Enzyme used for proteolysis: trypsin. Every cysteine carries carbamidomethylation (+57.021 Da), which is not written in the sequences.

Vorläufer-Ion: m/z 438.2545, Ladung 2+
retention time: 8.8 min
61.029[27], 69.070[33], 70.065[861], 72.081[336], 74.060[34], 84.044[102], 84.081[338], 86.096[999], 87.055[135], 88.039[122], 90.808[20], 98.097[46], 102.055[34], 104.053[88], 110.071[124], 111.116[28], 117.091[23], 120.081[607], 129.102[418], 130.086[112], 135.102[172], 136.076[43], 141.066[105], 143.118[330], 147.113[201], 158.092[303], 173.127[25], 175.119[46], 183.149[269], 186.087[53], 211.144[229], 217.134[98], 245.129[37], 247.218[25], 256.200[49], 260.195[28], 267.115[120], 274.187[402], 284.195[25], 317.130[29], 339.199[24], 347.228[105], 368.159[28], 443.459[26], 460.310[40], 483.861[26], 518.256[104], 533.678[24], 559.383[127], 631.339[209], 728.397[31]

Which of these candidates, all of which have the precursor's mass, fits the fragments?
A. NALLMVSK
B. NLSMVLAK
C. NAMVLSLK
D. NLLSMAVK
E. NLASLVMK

C. Matched b and y ions: 2 for A, 1 for B, 7 for C, 1 for D and 1 for E.

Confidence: firm, 99%
Labelled peaks:
147.113,y1
260.195,y2
347.228,y3
460.310,y4
559.383,y5
186.087,b2
317.130,b3
129.102,y1-H2O
130.086,y1-NH3
87.055,a1
158.092,a2
72.081,imm. V
84.081,imm. K-NH3
86.096,imm. L/I
104.053,imm. M